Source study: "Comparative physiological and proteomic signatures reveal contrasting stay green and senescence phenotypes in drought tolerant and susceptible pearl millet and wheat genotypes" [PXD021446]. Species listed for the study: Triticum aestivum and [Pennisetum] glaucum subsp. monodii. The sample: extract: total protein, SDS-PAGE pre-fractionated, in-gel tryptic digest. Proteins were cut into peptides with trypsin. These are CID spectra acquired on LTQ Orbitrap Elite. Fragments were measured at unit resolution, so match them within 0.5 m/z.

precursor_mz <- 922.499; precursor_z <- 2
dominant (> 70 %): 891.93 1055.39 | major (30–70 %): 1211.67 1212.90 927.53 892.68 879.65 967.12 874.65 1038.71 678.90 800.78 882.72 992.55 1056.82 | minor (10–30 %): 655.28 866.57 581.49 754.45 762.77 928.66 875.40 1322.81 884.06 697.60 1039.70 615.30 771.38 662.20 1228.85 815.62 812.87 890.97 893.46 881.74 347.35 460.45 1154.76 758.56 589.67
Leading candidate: (+43.01)-EFGKQGVQPGELAIISK
P(correct): 0.20
Other possibilities: EFGK(+43.01)QGVQPGELAIISK (prob. 0.20)
Precursor neutral mass: 1842.983 Da
Explained peaks for the leading candidate: y3+ 347.35; y4+ 460.45; y9+ 927.53; y10+ 1055.39; y11+ 1154.76; y12+ 1211.67; b5-H2O+ 615.30; b7-H2O+ 771.38; a6+ 662.20; y9+ M+1 928.66